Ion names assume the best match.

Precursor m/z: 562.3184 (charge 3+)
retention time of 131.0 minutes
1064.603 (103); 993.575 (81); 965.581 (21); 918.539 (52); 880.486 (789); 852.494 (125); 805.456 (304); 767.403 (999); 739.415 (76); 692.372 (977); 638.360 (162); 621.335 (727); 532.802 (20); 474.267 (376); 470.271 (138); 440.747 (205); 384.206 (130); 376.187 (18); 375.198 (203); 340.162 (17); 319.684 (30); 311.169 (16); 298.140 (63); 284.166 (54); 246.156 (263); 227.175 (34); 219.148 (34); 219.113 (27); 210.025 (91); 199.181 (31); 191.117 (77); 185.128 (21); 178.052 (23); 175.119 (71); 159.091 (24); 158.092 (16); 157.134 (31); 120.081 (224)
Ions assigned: 175.119 y1 +R | 246.156 y2 +A | 375.198 y3 +E | 474.267 y4 +V | 621.335 y5 +F | 311.169 y5(2+) | 692.372 y6 +A | 805.456 y7 +L | 918.539 y8 +L | 470.271 b4 | 284.166 b5(2+) +P | 638.360 b6 +A | 319.684 b6(2+) | 767.403 b7 +E | 384.206 b7(2+) | 880.486 b8 +L | 440.747 b8(2+) | 993.575 b9 +L | 1064.603 b10 +A | 532.802 b10(2+) | 158.092 y1-NH3 | 852.494 a8 | 965.581 a9 | 157.134 LA-CO internal | 185.128 LA internal | 191.117 AF-CO internal | 199.181 LL-CO internal | 219.113 AF internal | 227.175 LL internal | 298.140 EPA internal | 376.187 FVE internal | 120.081 imm(F)
Best match: ARLEPAELLAFVEAR, 0.99
Elemental formula: C76H125N21O22
Monoisotopic mass: 1683.9308 Da
Share of listed intensity explained: 96%
Cleavages seen: 11 of 14
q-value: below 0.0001
Neutral mass: 1683.933 Da
Order not shown by the fragments: A1-E4

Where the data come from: Sample organism: Pseudomonas aeruginosa PAO1. The peptides result from digestion with trypsin. Tandem mass spectra were obtained on Q Exactive.